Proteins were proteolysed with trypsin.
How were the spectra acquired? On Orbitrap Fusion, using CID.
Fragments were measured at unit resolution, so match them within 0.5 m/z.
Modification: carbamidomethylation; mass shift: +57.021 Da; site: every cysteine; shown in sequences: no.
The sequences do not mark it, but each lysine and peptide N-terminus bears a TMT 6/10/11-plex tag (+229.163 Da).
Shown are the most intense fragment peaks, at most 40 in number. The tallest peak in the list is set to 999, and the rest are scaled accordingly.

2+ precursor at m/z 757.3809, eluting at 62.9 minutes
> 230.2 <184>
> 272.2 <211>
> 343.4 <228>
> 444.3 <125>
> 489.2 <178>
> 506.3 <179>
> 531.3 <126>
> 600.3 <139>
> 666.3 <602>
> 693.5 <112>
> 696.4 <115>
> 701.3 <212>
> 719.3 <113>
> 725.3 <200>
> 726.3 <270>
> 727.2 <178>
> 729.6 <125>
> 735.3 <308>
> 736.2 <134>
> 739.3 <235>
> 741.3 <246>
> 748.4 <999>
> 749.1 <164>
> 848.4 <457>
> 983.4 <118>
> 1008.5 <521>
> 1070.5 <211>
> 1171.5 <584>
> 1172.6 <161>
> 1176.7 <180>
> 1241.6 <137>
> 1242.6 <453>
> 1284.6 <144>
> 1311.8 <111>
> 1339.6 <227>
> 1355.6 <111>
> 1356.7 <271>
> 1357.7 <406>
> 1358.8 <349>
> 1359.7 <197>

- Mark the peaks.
  506.3: y_4; 666.3: y_5; 983.4: y_8; 1070.5: y_9; 1171.5: y_10; 343.4: b_1; 444.3: b_2; 531.3: b_3; 719.3: b_5; 848.4: b_6; 1008.5: b_7; 1176.7: b_9; 1339.6: b_10; 489.2: y_4-17; 600.3: b_4-18; 748.4: p-18^2; 1172.6: y_10 13C

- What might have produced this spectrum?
  #1 LTSSTECPAYR, confident, 99%

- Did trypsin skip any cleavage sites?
  Zero missed sites.

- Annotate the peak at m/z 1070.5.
  Ion y_9 is the peak at m/z 1070.5: the last 9 residues (SSTECPAYR), charge 1+.

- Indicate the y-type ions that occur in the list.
  y4, y5, y8, y9 and y10.